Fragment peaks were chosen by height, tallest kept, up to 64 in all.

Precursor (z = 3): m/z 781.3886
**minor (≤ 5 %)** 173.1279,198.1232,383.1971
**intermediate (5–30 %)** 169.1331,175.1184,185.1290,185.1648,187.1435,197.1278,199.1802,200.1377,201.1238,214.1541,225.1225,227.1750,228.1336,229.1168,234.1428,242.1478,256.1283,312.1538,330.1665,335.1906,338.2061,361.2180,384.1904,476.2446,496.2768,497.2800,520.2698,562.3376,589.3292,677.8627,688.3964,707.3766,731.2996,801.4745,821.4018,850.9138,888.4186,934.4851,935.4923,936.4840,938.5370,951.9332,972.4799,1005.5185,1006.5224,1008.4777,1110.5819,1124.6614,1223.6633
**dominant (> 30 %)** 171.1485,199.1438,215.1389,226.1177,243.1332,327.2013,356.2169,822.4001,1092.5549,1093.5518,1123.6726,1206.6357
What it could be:
- VVQLSDAC(cam)DMLGDHIVLDSVR, 0.99
Modifications: carbamidomethylation on C8 | Elemental formula: C98H164N28O34S2 | Calculated monoisotopic mass: 2341.1406 Da | Share of listed intensity explained: 34% | Measured neutral mass: 2341.144 Da | Order taken from the database: S5-D6, A7-D9, G12-D13, S19-V20
Assignments: 1093.5518 y10-NH3 | 171.1485 a2 | 327.2013 b3 | 1206.6357 y11-NH3 | 199.1438 b2 | 1110.5819 y10 | 175.1184 y1 | 688.3964 y6 | 361.2180 y3 | 938.5370 y8 | 589.3292 y5 | 951.9332 y17++ | 1223.6633 y11 | 801.4745 y7 | 677.8627 y12++ | 1008.4777 y18++ | 476.2446 y4 | 850.9138 y15++

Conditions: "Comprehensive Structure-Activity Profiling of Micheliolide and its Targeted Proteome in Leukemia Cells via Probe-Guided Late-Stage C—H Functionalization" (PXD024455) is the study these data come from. Taxon: Homo sapiens. Sample details: strain: M9-ENL1; material: cell lysate; extract: neutravidin pull-down with biotinylated micheliolide probe. The digest was prepared with trypsin. The mass spectrometer used was Q Exactive Plus, with HCD as the fragmentation method.